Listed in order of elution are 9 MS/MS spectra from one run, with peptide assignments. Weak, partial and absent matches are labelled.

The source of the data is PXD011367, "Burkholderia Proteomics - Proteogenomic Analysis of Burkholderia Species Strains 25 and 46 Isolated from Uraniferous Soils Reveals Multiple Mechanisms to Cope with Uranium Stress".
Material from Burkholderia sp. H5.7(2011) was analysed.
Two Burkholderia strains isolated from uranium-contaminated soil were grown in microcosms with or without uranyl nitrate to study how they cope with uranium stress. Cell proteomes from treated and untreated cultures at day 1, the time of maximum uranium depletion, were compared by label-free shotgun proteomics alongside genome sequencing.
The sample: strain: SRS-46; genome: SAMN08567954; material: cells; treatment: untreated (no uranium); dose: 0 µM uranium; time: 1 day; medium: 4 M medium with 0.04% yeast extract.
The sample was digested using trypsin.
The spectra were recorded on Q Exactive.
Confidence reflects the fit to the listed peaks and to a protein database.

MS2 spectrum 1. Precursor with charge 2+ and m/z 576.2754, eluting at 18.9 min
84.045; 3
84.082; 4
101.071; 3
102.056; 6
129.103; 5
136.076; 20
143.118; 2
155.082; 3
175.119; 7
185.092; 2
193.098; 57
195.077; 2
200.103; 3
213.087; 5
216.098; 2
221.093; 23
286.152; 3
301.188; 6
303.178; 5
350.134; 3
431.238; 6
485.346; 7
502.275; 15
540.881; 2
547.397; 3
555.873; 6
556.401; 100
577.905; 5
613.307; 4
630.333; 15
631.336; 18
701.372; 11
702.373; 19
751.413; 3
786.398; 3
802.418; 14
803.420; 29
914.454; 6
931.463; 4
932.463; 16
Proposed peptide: YGEGNWRNR
How sure: 35%
Could also be: another sequence or form, probability 65%
Assigned peaks: 193.098 (a2), 221.093 (b2), 136.076 (Imm-Y), 631.336 (y4), 802.418 (y6), 175.119 (y1), 102.056 (Imm-E), 931.463 (y7), 84.045 (Imm-E-H2O), 350.134 (b3)

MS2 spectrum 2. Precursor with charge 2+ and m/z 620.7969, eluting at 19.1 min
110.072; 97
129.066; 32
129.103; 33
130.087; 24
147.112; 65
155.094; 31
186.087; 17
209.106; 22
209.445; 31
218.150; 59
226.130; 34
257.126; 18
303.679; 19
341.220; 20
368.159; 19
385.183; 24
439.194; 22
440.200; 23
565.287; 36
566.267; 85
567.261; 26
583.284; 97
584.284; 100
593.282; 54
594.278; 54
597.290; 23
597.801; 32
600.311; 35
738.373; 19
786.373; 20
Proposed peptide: unassigned

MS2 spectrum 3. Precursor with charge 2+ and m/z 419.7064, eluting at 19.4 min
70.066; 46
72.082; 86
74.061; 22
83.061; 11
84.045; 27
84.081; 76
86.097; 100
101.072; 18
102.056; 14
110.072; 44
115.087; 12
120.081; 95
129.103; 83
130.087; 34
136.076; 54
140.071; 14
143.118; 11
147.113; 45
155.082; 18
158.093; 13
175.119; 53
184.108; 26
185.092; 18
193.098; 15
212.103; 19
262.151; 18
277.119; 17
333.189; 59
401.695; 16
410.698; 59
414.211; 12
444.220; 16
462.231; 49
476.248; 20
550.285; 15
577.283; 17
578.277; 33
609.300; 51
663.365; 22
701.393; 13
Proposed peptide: QTFEASR
How sure: 95%
Elemental formula: C35H55N11O13
Assigned peaks: 120.081 (Imm-F), 333.189 (y3), 410.698 (parent-H2O++), 175.119 (y1), 609.300 (y5), 462.231 (y4), 84.045 (Imm-E-H2O), 74.061 (Imm-T), 212.103 (b2-H2O), 101.072 (a1), 262.151 (y2), 444.220 (y4-H2O), 102.056 (Imm-E), 158.093 (y1-NH3)

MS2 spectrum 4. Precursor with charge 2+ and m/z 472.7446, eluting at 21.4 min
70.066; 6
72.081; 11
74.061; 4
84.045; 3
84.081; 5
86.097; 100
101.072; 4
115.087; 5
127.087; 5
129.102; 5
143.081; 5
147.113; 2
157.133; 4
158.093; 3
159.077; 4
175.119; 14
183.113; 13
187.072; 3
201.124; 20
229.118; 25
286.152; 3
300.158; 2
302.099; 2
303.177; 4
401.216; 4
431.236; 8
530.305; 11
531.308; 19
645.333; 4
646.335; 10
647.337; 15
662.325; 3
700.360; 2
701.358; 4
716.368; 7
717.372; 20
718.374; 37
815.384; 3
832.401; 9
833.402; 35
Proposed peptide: unassigned

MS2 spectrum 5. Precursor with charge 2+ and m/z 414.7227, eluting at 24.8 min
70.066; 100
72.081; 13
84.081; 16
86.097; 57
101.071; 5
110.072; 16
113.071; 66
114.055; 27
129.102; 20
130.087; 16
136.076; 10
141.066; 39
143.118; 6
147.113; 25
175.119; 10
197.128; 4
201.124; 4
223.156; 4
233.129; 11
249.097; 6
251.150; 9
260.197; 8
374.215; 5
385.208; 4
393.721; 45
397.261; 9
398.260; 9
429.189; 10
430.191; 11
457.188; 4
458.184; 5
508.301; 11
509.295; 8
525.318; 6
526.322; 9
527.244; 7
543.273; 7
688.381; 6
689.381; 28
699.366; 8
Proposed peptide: no reliable match

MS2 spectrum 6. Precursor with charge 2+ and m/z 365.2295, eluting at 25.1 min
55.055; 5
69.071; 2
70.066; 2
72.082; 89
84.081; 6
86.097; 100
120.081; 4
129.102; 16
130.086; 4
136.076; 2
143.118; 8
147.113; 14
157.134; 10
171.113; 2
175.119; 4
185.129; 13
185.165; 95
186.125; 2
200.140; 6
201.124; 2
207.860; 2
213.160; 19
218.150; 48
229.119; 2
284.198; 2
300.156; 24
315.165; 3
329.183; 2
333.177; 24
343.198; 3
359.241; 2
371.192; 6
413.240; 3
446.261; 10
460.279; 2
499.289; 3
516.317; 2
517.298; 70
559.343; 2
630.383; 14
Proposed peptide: VIALDAK
How sure: 95%
Elemental formula: C33H60N8O10
Assigned peaks: 86.097 (Imm-L/I), 185.165 (a2), 72.082 (Imm-V), 517.298 (y5), 218.150 (y2), 300.156 (int. ALD), 333.177 (y3), 213.160 (b2), 129.102 (y1-H2O), 630.383 (y6), 147.113 (y1), 185.129 (int. IA), 446.261 (y4), 157.134 (int. IA-CO), 371.192 (int. ALDA), 200.140 (y2-H2O), 84.081 (Imm-K-NH3), 130.086 (y1-NH3), 413.240 (int. IALD), 499.289 (y5-H2O), 315.165 (y3-H2O), 229.119 (int. LD), 284.198 (b3), 201.124 (y2-NH3)

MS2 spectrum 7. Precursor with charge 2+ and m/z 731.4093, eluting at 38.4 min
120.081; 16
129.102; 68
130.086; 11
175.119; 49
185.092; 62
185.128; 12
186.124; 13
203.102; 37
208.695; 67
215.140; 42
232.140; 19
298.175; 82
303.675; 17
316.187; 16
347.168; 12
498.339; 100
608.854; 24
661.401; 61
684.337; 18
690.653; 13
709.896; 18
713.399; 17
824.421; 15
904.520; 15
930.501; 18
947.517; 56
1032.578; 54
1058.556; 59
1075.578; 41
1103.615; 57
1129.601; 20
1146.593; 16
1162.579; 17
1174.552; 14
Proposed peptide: no peptide assigned

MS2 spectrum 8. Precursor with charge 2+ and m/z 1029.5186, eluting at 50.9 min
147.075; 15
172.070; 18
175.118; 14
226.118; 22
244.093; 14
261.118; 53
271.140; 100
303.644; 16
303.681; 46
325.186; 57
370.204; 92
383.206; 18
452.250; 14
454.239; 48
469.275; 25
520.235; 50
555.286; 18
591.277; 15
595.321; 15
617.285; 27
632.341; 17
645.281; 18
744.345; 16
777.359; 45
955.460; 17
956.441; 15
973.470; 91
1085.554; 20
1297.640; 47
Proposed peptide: not identified

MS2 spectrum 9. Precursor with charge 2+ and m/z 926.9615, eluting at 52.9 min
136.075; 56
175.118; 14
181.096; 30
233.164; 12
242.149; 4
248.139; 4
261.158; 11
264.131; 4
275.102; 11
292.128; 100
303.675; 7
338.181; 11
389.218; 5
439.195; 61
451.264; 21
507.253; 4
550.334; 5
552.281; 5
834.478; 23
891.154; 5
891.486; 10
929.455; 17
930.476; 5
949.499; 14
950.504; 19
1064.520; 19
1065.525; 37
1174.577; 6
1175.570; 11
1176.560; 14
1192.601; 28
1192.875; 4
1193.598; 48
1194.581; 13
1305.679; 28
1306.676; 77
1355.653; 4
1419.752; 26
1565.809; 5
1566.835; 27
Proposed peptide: not identified